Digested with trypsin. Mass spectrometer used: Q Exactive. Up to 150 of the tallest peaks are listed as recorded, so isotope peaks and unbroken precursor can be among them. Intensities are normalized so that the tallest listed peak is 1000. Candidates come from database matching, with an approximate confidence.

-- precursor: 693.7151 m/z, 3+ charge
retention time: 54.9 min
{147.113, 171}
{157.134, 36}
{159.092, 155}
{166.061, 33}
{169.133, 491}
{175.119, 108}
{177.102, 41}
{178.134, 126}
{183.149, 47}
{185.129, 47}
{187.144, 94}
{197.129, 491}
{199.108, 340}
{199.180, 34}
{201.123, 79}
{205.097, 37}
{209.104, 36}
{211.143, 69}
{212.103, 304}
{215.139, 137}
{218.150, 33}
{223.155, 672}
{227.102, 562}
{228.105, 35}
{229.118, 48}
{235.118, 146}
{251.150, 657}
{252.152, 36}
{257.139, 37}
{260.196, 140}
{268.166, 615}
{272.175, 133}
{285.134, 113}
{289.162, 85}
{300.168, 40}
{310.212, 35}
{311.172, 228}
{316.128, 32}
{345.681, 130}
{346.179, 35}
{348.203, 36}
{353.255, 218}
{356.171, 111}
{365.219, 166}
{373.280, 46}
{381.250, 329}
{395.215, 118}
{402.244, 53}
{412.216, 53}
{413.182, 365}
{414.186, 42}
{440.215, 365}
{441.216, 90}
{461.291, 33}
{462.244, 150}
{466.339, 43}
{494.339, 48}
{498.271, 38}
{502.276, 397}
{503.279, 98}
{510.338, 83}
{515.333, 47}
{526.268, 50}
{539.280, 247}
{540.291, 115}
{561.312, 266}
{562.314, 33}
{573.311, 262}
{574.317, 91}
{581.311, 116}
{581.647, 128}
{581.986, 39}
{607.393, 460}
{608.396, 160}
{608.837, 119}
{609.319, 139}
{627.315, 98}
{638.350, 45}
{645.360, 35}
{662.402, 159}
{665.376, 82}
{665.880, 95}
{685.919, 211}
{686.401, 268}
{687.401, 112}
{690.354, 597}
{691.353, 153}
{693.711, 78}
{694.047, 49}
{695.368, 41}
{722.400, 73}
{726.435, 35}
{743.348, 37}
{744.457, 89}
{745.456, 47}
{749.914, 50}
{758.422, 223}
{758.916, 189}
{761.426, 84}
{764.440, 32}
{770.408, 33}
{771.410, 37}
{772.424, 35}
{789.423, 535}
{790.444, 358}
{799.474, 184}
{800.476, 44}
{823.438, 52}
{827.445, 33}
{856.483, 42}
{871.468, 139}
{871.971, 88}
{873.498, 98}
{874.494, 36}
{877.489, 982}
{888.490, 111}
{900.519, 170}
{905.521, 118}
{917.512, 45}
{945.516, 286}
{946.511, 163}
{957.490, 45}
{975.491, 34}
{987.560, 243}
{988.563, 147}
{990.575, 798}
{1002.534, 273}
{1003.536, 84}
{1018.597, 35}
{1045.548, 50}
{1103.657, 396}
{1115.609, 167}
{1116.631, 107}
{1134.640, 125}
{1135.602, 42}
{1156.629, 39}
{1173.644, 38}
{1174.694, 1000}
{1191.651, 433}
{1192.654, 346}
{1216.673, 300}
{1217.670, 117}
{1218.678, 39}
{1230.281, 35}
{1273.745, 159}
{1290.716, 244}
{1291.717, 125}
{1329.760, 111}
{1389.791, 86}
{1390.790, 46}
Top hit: HLPNVEVVGFSTLLAHFAK 0.99
Calculated monoisotopic mass: 2078.1313 Da | Intensity explained: 40% | Bond coverage: 17 of 18 | Order not fixed by the main ion series: H1-L2
Peak assignments: {"147.113": "y1", "201.123": "y2-NH3", "218.150": "y2", "223.155": "a2", "251.150": "b2", "252.152": "b2 isotope", "311.172": "internal-PNV", "345.681": "b6++", "346.179": "b6++ isotope", "348.203": "b3", "356.171": "internal-AHF", "365.219": "y3", "395.215": "b7++", "440.215": "internal-PNVE", "441.216": "internal-PNVE isotope", "462.244": "b4", "502.276": "y4", "503.279": "y4 isotope", "539.280": "internal-PNVEV", "561.312": "b5", "562.314": "b5 isotope", "573.311": "y5", "574.317": "y5 isotope", "581.311": "b11-H2O++", "638.350": "internal-PNVEVV", "686.401": "y6", "687.401": "y6 isotope", "690.354": "b6", "691.353": "b6 isotope", "693.711": "precursor+++", "694.047": "precursor+++ isotope", "761.426": "a7", "771.410": "b7-H2O", "789.423": "b7", "799.474": "y7", "800.476": "y7 isotope", "871.468": "b8-NH3", "888.490": "b8", "900.519": "y8", "917.512": "a9", "945.516": "b9", "946.511": "b9 isotope", "987.560": "y9", "988.563": "y9 isotope", "1116.631": "y10-H2O", "1134.640": "y10", "1173.644": "y11-H2O", "1191.651": "y11", "1192.654": "y11 isotope", "1290.716": "y12", "1291.717": "y12 isotope", "1389.791": "y13", "1390.790": "y13 isotope"}